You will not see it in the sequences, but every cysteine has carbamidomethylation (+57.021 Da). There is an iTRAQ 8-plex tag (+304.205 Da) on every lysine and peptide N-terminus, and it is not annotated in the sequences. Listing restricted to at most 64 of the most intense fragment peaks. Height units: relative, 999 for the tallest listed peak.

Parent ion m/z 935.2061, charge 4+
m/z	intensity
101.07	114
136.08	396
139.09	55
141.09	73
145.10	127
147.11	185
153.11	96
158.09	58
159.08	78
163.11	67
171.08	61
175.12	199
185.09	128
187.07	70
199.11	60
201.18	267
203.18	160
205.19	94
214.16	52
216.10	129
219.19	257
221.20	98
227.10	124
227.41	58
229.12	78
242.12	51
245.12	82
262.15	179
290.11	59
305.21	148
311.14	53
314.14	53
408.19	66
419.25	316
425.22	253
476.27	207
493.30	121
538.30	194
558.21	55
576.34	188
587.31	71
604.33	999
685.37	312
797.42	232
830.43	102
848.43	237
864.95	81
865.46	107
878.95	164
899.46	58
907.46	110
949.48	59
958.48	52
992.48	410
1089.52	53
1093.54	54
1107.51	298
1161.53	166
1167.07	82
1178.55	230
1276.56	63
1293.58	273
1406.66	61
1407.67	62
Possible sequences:
1) NGQPESEDKYGTTTSQLDADGSYFLYSR	very high, 99%
Mods: only the fixed ones
Monoisotopic mass: 3736.7954 Da
Matched intensity: 73%
Stretches of unproven order: P4-E5, S6-D8, T12-Q16, G21-S22
Fragment assignments: 101.07 = imm. Q | 136.08 = imm. Y | 158.09 = y(1)-NH3 | 159.08 = int GT | 175.12 = y(1) | 187.07 = int DA | 199.11 = int PE-CO | 216.10 = int SQ | 227.10 = int PE | 229.12 = int LD | 245.12 = y(2)-NH3 | 262.15 = y(2) | 311.14 = int YF | 314.14 = int PES | 408.19 = y(3)-NH3 | 419.25 = b(1) | 425.22 = y(3) | 476.27 = b(2) | 538.30 = y(4) | 558.21 = int PESED | 576.34 = a(3) | 587.31 = b(3)-NH3 | 604.33 = b(3) | 685.37 = y(5) | 797.42 = b(9)^2+ | 830.43 = b(5) | 848.43 = y(6) | 878.95 = b(10)^2+ | 899.46 = b(6)-H2O | 907.46 = b(11)^2+ | 949.48 = b(12)-NH3^2+ | 992.48 = y(8) | 1093.54 = b(15)-H2O^2+ | 1107.51 = y(9) | 1161.53 = b(8) | 1178.55 = y(10) | 1276.56 = y(11)-NH3 | 1293.58 = y(11) | 1406.66 = y(12) | 1407.67 = y(12) isotope

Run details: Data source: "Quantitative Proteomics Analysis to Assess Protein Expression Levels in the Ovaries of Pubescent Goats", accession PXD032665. The origin of the sample is Capra hircus. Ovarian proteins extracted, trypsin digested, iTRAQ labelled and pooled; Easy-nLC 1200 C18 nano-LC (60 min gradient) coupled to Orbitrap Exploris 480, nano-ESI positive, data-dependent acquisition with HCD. Sample conditions: strain: Anhui white goat; material: ovary; itraq mix: prepubertal and pubertal ovaries. Proteolysis was carried out with trypsin.